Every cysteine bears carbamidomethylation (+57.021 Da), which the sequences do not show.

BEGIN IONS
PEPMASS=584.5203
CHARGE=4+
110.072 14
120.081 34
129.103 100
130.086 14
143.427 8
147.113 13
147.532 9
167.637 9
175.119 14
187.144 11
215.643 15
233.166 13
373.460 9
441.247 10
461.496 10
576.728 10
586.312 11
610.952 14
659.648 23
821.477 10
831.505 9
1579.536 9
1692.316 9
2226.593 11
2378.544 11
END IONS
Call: not identified

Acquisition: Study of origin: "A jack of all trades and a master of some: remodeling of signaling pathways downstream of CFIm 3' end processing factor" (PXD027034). The sample analysed here came from Homo sapiens. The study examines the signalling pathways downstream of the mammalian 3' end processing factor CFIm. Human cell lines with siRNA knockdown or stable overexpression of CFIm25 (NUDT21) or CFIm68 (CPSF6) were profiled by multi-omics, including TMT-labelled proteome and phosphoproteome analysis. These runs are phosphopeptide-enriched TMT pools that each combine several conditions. Sample conditions: material: cultured cells (cell line). Tandem mass spectra were obtained on Q Exactive HF.